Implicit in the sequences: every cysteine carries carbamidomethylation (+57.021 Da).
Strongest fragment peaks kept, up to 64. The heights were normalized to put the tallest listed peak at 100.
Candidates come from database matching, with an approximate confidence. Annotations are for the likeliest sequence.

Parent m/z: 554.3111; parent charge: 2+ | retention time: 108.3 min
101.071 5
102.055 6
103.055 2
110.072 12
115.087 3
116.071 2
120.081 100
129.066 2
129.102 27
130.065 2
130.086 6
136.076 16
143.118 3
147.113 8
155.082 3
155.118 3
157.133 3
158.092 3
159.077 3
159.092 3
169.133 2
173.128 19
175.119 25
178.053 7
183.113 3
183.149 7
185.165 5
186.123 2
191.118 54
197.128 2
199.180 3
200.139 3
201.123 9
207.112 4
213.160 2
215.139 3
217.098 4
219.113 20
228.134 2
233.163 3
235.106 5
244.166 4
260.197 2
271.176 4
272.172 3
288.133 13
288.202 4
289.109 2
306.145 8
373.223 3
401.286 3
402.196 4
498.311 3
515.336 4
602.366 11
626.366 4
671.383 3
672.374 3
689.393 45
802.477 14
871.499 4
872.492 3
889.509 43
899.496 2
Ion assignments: 120.08 [imm F]; 158.09 [y1-NH3]; 173.13 [int(SL-CO)]; 175.12 [y1]; 183.11 [int(SL-H2O)]; 191.12 [a2]; 200.14 [int(NL-CO)]; 201.12 [int(SL)]; 207.11 [int(FS-CO)]; 217.10 [int(FS-H2O)]; 219.11 [b2]; 228.13 [int(NL)]; 235.11 [int(FS)]; 271.18 [y2-NH3]; 288.13 [b3-H2O]; 288.20 [y2]; 306.15 [b3]; 401.29 [y3]; 402.20 [int(LSSN)]; 602.37 [y5]; 671.38 [y6-H2O]; 689.39 [y6]; 802.48 [y7]; 871.50 [y8-H2O]; 889.51 [y8]
Putative peptide: AFSLSSNLIR - 99%
Modified residues: none; Molecular formula: C49H82N14O15; Theoretical neutral mass: 1106.6084 Da; Error: -0.7 ppm; Bonds covered: 7 of 9; From protein: Zinc finger protein 397 (ZNF397, Q8NF99); Species: Homo sapiens; Measured neutral mass: 1106.608 Da

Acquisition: The sample originates from Homo sapiens. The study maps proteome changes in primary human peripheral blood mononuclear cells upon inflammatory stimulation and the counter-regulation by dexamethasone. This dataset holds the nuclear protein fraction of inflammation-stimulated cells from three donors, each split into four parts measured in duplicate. The protease here was trypsin. Note that fragmentation was by HCD.